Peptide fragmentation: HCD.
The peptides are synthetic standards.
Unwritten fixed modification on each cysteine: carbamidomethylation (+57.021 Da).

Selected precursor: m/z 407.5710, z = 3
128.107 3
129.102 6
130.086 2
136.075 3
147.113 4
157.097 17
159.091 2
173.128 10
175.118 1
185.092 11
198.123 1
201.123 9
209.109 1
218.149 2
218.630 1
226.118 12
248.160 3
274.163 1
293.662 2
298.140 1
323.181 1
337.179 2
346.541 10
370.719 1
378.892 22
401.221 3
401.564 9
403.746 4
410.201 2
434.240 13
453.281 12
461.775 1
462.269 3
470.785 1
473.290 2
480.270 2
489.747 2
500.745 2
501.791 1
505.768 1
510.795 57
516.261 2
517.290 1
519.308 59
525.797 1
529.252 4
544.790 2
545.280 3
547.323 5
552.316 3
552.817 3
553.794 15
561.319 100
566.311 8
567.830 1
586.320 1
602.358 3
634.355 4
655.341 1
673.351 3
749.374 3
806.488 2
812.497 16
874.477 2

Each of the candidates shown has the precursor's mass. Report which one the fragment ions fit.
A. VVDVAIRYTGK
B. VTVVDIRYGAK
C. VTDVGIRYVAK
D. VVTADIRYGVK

C, peptide VTDVGIRYVAK. The b and y ion matches total 2 for A, 5 for B, 8 for C and 2 for D.

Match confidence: 0.99
Interpreted peaks:
| m/z | ion |
|---|---|
| 561.319 | y10++ |
| 510.795 | y9++ |
| 157.097 | int(VG) |
| 453.281 | y8++ |
| 173.128 | a2 |
| 201.123 | b2 |
| 401.564 | precursor-H2O+++ |
| 129.102 | y1-H2O |
| 147.113 | y1 |
| 403.746 | y7++ |
| 136.075 | imm Y |
| 552.817 | y10-H2O++ isotope |
| 552.316 | y10-H2O++ |
| 462.269 | y4-H2O |
| 130.086 | y1-NH3 |
| 806.488 | y7 |
| 218.149 | y2 |
| 501.791 | y9-H2O++ |
| 298.140 | b3-H2O |